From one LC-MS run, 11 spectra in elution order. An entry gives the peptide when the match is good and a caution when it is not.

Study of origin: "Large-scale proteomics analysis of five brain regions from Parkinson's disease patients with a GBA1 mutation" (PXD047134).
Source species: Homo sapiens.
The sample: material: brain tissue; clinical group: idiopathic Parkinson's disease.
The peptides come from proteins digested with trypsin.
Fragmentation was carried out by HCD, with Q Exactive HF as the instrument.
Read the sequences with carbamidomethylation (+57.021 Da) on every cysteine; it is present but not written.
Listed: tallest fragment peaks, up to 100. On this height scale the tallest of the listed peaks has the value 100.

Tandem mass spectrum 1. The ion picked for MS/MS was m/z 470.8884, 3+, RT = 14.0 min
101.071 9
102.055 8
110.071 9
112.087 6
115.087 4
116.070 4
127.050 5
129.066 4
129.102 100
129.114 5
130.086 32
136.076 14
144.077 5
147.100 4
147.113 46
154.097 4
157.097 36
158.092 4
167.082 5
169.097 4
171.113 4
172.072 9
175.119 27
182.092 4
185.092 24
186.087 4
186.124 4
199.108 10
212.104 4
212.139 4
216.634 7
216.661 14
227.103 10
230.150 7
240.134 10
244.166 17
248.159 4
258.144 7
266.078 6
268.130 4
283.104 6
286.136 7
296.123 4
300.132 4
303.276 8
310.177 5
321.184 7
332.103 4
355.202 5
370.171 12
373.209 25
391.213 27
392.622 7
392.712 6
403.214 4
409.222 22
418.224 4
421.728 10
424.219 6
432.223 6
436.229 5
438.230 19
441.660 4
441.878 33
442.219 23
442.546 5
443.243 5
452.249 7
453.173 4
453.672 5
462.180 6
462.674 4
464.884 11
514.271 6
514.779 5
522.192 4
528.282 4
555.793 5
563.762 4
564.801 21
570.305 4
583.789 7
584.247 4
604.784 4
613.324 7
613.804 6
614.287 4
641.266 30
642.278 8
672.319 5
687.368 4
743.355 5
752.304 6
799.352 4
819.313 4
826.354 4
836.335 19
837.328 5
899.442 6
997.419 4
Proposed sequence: SPTKEEAKS[Phospho]PEK (prob. 98%)
Taxon: Homo sapiens
Peaks accounted for: imm(E) = 102.055, y1-H2O+ = 129.102, y1-NH3+ = 130.086, y1+ = 147.113, a2+ = 157.097, b2-H2O+ = 167.082, b2+ = 185.092, b4-NH3++ = 199.108, a3+ = 258.144, b3-H2O+ = 268.130, b3+ = 286.136, y6-H3PO4++ = 321.184, y3-H2O+ = 355.202, y6++ = 370.171, y3+ = 373.209, b8++ = 436.229, prec-H3PO4+++ = 438.230, y11+++ = 441.878, prec-H2O+++ = 464.884, y9-H3PO4++ = 514.271, y4-H2O+ = 522.192, y10-H3PO4++ = 564.801, b11-H3PO4++ = 583.789, y10-H2O++ = 604.784, y11-H3PO4++ = 613.324, b6+ = 672.319, b7+ = 743.355, y8-H3PO4+ = 899.442, y8+ = 997.419

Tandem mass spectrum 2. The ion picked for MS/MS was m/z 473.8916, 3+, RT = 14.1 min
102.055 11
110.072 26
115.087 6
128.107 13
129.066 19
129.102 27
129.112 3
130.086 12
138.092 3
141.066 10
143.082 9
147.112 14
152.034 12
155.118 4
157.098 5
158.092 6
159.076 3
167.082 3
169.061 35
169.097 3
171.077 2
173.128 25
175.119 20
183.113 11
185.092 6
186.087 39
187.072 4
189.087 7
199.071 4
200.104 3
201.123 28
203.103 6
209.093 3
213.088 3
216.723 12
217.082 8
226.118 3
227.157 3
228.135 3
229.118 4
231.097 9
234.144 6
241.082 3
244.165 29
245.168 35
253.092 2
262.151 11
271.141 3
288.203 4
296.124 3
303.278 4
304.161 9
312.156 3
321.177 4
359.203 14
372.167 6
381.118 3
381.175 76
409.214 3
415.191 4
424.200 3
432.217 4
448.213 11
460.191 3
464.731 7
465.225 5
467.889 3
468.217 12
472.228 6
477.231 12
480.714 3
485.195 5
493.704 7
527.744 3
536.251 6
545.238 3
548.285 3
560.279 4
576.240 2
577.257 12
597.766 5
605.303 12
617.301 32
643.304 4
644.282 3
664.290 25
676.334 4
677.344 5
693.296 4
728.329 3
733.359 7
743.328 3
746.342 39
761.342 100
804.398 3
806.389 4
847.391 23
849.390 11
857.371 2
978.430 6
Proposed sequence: KN[Ammonia-loss]NHHEENISSK (prob. 30%) / KNN[Ammonia-loss]HHEENISSK (prob. 5%) / none of these (prob. 65%)
The doubt is over which residue is modified.
Peaks accounted for under the best match: imm(E) = 102.055, imm(H) = 110.072, y1-H2O+ = 129.102, y1-NH3+ = 130.086, y1+ = 147.112, b2-NH3+ = 209.093, b2+ = 226.118, y2+ = 234.144, y3+ = 321.177, b6++ = 372.167, b4-NH3+ = 460.191, prec-H2O+++ = 467.889, prec-NH3+++ = 468.217, y8++ = 472.228, b8-NH3++ = 485.195, b8++ = 493.704, y6+ = 677.344, b6+ = 743.328, y7+ = 806.389

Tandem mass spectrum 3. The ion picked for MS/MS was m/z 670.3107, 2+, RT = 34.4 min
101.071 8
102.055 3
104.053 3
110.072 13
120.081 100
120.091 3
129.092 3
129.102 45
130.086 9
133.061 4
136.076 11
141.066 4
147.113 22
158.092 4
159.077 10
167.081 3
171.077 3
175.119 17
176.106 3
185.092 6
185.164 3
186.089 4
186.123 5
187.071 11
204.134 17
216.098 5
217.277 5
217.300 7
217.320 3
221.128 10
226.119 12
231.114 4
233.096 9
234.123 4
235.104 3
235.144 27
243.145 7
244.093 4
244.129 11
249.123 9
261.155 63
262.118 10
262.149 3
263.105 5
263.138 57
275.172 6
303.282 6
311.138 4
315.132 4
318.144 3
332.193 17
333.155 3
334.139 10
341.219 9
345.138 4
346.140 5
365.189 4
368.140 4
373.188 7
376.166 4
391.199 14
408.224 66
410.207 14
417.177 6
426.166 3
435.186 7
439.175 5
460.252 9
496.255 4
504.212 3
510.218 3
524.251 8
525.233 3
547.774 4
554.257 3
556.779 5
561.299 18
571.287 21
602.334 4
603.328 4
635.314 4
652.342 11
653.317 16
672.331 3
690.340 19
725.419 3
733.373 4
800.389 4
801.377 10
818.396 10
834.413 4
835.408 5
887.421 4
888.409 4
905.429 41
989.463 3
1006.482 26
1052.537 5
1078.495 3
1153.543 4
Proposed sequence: AN[Deamidated]FTSQETQGAGK (prob. 99%)
Taxon: Homo sapiens
Peaks accounted for: imm(Q) = 101.071, imm(E) = 102.055, imm(F) = 120.081, y1-H2O+ = 129.102, y1-NH3+ = 130.086, y1+ = 147.113, a2+ = 159.077, internal-GAG = 186.089, y2-H2O+ = 186.123, b2+ = 187.071, y2+ = 204.134, y3+ = 275.172, y4+ = 332.193, b3+ = 334.139, internal-SQE = 345.138, b4-H2O+ = 417.177, b4+ = 435.186, y5+ = 460.252, b5-H2O+ = 504.212, y6+ = 561.299, y7-H2O+ = 672.331, y7+ = 690.340, y8-H2O+ = 800.389, y8-NH3+ = 801.377, y8+ = 818.396, y9-H2O+ = 887.421, y9-NH3+ = 888.409, y9+ = 905.429, y10-NH3+ = 989.463, y10+ = 1006.482, y11+ = 1153.543

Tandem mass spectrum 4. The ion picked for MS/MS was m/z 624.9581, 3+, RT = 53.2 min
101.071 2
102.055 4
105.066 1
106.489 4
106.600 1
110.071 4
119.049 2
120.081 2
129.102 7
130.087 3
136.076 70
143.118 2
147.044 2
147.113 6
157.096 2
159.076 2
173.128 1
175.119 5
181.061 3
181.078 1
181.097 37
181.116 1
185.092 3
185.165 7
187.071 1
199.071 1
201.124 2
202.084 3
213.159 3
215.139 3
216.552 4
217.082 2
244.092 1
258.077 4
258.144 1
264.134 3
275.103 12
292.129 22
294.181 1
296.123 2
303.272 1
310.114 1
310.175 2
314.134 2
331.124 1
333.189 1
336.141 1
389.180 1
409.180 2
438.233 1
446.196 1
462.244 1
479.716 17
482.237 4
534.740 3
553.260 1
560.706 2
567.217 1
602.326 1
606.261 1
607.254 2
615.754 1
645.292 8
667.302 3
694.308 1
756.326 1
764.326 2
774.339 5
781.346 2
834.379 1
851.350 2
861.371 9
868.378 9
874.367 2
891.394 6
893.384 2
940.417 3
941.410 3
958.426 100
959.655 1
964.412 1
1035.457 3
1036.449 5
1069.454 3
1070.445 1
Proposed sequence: NPLHNEEGLSNNDQYK selected as M+1 (prob. 99%)
Taxon: Homo sapiens
Peaks accounted for: imm(Q) = 101.071, imm(E) = 102.055, imm(H) = 110.071, y1-H2O+ = 129.102, y1-NH3+ = 130.087, imm(Y) = 136.076, y1+ = 147.113, internal-GLS = 258.144, y2+ = 310.175, b7-NH3++ = 409.180, y3+ = 438.233, b8++ = 446.196, b4+ = 462.244, y4+ = 553.260, y5+ = 667.302, y6-NH3+ = 764.326, y13++ = 774.339, y6+ = 781.346, b7+ = 834.379, y7-NH3+ = 851.350, y7+ = 868.378, b8-NH3+ = 874.367, b8+ = 891.394

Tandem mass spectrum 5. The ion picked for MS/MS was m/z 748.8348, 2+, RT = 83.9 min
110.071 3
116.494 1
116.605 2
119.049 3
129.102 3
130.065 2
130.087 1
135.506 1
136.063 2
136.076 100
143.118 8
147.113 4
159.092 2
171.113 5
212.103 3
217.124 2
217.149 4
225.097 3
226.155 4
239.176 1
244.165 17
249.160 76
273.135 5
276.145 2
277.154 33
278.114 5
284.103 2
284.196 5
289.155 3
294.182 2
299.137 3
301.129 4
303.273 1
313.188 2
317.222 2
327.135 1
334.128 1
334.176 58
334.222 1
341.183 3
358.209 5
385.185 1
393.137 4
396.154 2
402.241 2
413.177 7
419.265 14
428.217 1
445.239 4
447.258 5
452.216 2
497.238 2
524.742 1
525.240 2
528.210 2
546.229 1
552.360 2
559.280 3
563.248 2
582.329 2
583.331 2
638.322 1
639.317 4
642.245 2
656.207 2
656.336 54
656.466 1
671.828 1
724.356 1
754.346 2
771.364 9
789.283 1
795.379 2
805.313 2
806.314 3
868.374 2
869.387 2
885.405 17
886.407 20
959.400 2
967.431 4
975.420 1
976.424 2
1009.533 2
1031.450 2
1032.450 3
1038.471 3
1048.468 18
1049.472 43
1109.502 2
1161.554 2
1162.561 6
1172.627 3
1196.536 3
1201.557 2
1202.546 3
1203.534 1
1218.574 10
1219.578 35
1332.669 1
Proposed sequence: unassigned

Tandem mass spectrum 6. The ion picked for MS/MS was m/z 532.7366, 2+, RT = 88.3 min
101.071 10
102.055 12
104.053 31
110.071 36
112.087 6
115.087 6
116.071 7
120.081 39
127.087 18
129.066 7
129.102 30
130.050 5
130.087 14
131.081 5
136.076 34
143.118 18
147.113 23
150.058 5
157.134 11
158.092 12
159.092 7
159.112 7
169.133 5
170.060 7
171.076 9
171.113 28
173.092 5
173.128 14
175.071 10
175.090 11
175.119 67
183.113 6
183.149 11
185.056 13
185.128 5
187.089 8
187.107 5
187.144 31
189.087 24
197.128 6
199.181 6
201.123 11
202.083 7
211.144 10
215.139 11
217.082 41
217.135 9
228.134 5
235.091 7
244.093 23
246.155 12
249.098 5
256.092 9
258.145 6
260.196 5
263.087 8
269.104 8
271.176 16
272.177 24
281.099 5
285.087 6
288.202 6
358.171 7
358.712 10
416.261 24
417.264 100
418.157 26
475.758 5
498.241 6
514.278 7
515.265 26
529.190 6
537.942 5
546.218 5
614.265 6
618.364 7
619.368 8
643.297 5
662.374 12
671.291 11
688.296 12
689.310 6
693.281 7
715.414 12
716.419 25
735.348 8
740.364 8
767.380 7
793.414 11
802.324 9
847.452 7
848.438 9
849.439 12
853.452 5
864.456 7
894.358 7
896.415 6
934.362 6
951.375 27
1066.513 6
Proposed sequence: IGSNFQHMM (prob. 98%)
Taxon: Homo sapiens | Cleavage: one end was not made by the enzyme
Peaks accounted for: imm(Q) = 101.071, imm(M) = 104.053, imm(H) = 110.071, imm(F) = 120.081, a2+ = 143.118, y1+ = 150.058, b2+ = 171.113, b3+ = 258.145, y2-H2O+ = 263.087, y2+ = 281.099, y3+ = 418.157, y4-NH3+ = 529.190, y4+ = 546.218, y5+ = 693.281, y7+ = 894.358, y8-NH3+ = 934.362, y8+ = 951.375

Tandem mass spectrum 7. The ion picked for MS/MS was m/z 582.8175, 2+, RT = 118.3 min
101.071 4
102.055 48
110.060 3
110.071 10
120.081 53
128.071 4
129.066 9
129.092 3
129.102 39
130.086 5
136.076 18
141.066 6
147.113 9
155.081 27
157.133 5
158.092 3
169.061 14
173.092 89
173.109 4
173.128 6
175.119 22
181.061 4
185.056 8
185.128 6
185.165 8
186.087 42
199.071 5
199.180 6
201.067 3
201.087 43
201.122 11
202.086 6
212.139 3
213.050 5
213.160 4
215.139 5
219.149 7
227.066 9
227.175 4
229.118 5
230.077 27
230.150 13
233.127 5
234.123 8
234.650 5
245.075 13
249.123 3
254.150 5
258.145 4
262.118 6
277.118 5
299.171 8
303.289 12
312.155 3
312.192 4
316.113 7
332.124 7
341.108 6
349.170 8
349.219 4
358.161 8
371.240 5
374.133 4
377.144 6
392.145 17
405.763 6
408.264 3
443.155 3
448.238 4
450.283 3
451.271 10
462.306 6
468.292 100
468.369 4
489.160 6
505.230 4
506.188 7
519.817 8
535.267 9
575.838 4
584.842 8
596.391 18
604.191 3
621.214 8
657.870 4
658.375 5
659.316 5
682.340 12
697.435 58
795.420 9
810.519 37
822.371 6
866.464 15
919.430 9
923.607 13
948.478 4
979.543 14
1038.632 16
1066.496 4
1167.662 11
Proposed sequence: GQLALFSVSDK (prob. 99%)
Taxon: Homo sapiens | Cleavage: one end was not made by the enzyme
Peaks accounted for: imm(Q) = 101.071, imm(F) = 120.081, y1-H2O+ = 129.102, y1-NH3+ = 130.086, y1+ = 147.113, a2+ = 158.092, b2-NH3+ = 169.061, b2+ = 186.087, b3+ = 299.171, y3+ = 349.170, y4+ = 448.238, y5+ = 535.267, y6+ = 682.340, y7+ = 795.420, y8+ = 866.464, y9+ = 979.543

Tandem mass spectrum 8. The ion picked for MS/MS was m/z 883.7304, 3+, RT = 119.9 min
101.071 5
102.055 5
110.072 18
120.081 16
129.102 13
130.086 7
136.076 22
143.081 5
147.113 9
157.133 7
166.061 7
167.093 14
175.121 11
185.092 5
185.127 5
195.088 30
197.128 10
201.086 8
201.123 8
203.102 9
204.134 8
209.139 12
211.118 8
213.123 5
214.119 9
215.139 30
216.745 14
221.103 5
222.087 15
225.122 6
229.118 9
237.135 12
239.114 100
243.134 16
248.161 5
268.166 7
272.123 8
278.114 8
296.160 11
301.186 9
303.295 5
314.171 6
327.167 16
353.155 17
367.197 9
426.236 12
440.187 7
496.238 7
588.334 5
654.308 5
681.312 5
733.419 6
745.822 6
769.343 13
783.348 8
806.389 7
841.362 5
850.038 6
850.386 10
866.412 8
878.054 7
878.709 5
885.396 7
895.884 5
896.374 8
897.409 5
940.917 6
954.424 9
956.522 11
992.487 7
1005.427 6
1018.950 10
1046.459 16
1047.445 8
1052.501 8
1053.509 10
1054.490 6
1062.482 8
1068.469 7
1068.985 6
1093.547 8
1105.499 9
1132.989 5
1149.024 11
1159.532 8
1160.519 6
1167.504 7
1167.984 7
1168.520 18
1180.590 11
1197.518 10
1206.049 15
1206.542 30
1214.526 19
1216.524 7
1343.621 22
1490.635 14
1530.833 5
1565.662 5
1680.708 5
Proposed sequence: ELAAEVEVQDGPN[Deamidated]EDGEMFMRPGK (prob. 85%) / none of these (prob. 15%)
Taxon: Homo sapiens
Peaks accounted for: imm(Q) = 101.071, a1+ = 102.055, imm(F) = 120.081, y1-H2O+ = 129.102, y1-NH3+ = 130.086, y1+ = 147.113, y2+ = 204.134, a2+ = 215.139, b2-H2O+ = 225.122, b2+ = 243.134, internal-AAE = 272.123, b3-H2O+ = 296.160, y3+ = 301.186, b3+ = 314.171, b4-H2O+ = 367.197, b5-H2O+ = 496.238, y5+ = 588.334, y13-H2O++ = 745.822, y14++ = 783.348, prec-NH3+++ = 878.054, y16-H2O++ = 895.884, y16-NH3++ = 896.374, y17++ = 954.424, y18++ = 1018.950, y9+ = 1052.501, y9+ iso1 = 1053.509, y19++ = 1068.469, y20++ = 1132.989, y21++ = 1168.520, b22-H2O++ = 1214.526, y13-H2O+ = 1490.635, y14+ = 1565.662, y15+ = 1680.708

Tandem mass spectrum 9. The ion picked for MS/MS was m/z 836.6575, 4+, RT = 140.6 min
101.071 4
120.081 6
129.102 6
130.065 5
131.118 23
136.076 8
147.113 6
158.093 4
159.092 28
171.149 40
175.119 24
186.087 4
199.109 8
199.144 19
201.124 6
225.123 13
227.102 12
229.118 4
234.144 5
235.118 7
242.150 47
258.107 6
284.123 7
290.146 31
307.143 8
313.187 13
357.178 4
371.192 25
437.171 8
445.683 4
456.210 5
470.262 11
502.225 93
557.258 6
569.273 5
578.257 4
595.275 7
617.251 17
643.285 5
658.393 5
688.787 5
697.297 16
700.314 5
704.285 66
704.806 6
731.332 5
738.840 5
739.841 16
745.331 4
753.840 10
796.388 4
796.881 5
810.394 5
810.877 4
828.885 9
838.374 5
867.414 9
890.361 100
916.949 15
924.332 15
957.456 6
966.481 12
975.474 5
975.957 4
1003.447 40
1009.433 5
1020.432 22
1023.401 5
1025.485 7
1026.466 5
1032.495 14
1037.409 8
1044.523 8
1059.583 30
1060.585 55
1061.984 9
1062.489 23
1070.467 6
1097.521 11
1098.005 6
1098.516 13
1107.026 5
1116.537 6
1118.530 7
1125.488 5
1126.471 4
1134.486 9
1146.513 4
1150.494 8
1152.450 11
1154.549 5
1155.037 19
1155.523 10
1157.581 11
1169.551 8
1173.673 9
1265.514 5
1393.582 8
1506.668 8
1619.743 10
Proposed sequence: AATTEPETTQPEGVVVN[Deamidated]GREEEQTAEEILSK (prob. 50%) / AATTEPETTQPEGVVVNGREEEQ[Deamidated]TAEEILSK (prob. 35%) / none of these (prob. 15%)
The doubt is over which residue is modified.
Taxon: Homo sapiens
Peaks accounted for under the best match: imm(Q) = 101.071, y1-H2O+ = 129.102, y1+ = 147.113, y2+ = 234.144, b5-H2O+ = 456.210, b7+ = 700.314, y15++ = 867.414, y16++ = 916.949, y26+++ = 957.456, y17++ = 966.481, b20-H2O++ = 1025.485, y19++ = 1044.523, b22-NH3++ = 1155.037, y21++ = 1157.581

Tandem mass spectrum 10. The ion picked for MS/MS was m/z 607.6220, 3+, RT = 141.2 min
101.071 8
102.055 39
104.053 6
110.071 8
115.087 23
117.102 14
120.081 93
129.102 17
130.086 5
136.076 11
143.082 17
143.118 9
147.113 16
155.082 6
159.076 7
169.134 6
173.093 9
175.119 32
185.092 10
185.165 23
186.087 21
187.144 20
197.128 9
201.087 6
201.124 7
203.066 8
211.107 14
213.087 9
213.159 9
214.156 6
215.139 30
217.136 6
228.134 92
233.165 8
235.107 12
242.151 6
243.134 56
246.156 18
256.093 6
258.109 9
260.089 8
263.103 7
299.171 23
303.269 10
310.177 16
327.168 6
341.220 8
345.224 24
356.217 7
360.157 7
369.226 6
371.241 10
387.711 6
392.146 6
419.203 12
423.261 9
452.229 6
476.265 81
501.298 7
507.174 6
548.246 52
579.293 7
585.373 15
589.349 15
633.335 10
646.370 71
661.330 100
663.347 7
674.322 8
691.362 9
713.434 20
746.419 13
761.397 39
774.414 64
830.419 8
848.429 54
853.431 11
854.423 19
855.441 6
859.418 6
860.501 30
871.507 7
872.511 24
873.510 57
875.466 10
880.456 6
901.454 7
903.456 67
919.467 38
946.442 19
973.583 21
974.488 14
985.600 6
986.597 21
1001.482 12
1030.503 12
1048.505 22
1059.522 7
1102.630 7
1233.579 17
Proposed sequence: AADFEDLLSGQGFN[Deamidated]AHK (prob. 65%) / none of these (prob. 35%)
Peaks accounted for: imm(Q) = 101.071, imm(E) = 102.055, imm(H) = 110.071, a2+ = 115.087, imm(F) = 120.081, y1-H2O+ = 129.102, y1-NH3+ = 130.086, b2+ = 143.082, y1+ = 147.113, b3+ = 258.109, y6+ = 674.322, y9+ = 946.442, y10+ = 1059.522

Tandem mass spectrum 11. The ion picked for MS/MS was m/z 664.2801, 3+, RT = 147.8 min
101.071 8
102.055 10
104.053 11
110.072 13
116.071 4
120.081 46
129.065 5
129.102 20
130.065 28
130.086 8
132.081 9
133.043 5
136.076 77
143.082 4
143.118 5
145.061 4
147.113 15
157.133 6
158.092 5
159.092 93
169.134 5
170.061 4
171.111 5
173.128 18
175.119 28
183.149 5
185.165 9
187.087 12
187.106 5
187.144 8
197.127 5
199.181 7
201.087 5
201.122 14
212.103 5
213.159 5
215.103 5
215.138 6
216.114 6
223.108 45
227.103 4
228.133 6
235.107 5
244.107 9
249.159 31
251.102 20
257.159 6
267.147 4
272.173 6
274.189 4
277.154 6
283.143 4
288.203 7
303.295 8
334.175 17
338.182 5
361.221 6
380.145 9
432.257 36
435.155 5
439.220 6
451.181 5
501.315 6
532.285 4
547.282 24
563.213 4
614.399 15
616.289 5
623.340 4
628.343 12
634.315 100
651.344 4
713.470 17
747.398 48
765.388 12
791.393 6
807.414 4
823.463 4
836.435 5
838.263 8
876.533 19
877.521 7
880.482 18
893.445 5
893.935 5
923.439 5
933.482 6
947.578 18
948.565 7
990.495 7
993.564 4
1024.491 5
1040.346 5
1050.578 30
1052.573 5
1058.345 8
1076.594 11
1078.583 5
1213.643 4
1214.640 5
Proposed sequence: N[Deamidated]GFDQCDYGWLSDASVR (prob. 95%)
Taxon: Homo sapiens
Peaks accounted for: imm(Q) = 101.071, imm(F) = 120.081, imm(C(cam)) = 133.043, imm(Y) = 136.076, a2+ = 145.061, y1-NH3+ = 158.092, imm(W) = 159.092, internal-LS-CO = 173.128, y1+ = 175.119, internal-SV = 187.106, internal-LS = 201.122, internal-GW-CO = 216.114, internal-GW = 244.107, y2-NH3+ = 257.159, y2+ = 274.189, y3+ = 361.221, y4+ = 432.257, b4+ = 435.155, y5+ = 547.282, b5+ = 563.213, y6+ = 634.315, y7+ = 747.398, b7+ = 838.263, y8+ = 933.482, y9+ = 990.495, b9-H2O+ = 1040.346, b9+ = 1058.345